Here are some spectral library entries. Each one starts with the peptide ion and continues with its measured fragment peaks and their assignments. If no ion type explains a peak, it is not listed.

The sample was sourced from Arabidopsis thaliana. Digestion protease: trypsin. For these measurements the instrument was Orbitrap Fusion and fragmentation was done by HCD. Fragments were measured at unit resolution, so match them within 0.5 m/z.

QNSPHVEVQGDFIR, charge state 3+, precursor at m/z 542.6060
226.2 : 111 <b2-17>
288.3 : 108 <y2>
387.9 : 464 <b7-18^2>
435.2 : 344 <y3>
437.2 : 106 <b8-18^2>
536.7 : 299 <precursor-18^3>
546.2 : 187 <b5-18>
550.3 : 148 <y4>
600.4 : 151 <y10^2>
607.3 : 1000 <y5>
608.3 : 248 <y5 isotope>
646.4 : 133 <b6-17>
649.1 : 183 <y11^2>
735.4 : 704 <y6>
736.4 : 240 <y6 isotope>
774.4 : 101 <b7-18>
834.5 : 305 <y7>
835.6 : 130 <y7 isotope>
963.4 : 350 <y8>
964.4 : 106 <y8 isotope>
1062.6 : 119 <y9>
1063.5 : 83 <y9 isotope>
Est. probability: 99%

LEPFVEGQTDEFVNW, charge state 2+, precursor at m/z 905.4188
205.1 : 466 <y1>
215.1 : 235 <a2>
243.1 : 318 <b2>
301.0 : 178 <y2-18>
302.1 : 1000 <y2-17>
319.1 : 999 <y2>
459.3 : 177 <a4>
586.3 : 301 <b5>
715.2 : 197 <b6>
900.5 : 166 <b8>
1245.7 : 192 <b11>
Est. probability: 99%

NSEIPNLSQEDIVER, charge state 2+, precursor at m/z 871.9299
202.0 : 403 <b2>
313.1 : 134 <b3-18>
331.1 : 433 <b3>
403.3 : 40 <y3>
427.2 : 29 <b4-17>
444.2 : 58 <b4>
516.3 : 80 <y4>
631.3 : 36 <y5>
650.4 : 192 <y11^2>
707.1 : 58 <y12^2>
760.5 : 36 <y6>
768.4 : 27 <b7>
888.5 : 62 <y7>
889.3 : 32 <y7 isotope>
975.4 : 179 <y8>
976.4 : 93 <y8 isotope>
1088.4 : 75 <y9>
1089.5 : 30 <y9 isotope>
1202.7 : 52 <y10>
1203.5 : 37 <y10 isotope>
1299.6 : 1000 <y11>
1300.8 : 694 <y11 isotope>
Est. probability: 99%

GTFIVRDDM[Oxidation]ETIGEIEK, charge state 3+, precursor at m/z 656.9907
276.1 : 239 <y2>
288.2 : 298 <y5^2 or b3-18>
389.1 : 182 <y3>
575.4 : 677 <y5>
576.4 : 173 <y5 isotope>
688.5 : 310 <y6>
689.4 : 157 <y6 isotope>
697.7 : 171 <b12^2>
726.2 : 186 <y12^2 or b13^2>
776.0 : 910 <y13^2>
789.4 : 219 <y7 or b7>
832.6 : 1000 <y14^2>
905.9 : 474 <y15^2>
1180.4 : 157 <y10 or b10>
Est. probability: 99%

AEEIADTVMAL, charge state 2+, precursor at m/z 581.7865
201.1 : 497 <b2>
203.1 : 1000 <y2>
330.2 : 333 <b3>
334.2 : 158 <y3>
415.3 : 125 <y4-18 or a4>
443.2 : 185 <b4>
514.2 : 143 <b5>
611.3 : 98 <b6-18>
629.3 : 195 <b6>
630.4 : 92 <b6 isotope>
712.4 : 245 <b7-18>
713.2 : 102 <b7-18 isotope>
730.4 : 306 <b7>
731.3 : 165 <b7 isotope>
811.4 : 370 <b8-18>
812.4 : 158 <b8-18 isotope>
829.3 : 269 <b8>
830.4 : 101 <b8 isotope>
Est. probability: 99%

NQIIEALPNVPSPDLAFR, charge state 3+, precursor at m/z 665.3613
226.1 : 52 <b2-17>
243.0 : 156 <b2>
311.2 : 104 <y5^2>
356.5 : 78 <b3>
360.0 : 226 <y6^2>
403.2 : 83 <y7^2>
506.3 : 60 <y4>
606.7 : 148 <y11^2>
669.5 : 113 <b6>
670.4 : 64 <b6 isotope>
718.5 : 246 <y6>
719.5 : 119 <y6 isotope>
782.4 : 203 <b7>
805.6 : 75 <y7>
902.5 : 1000 <y8>
Est. probability: 99%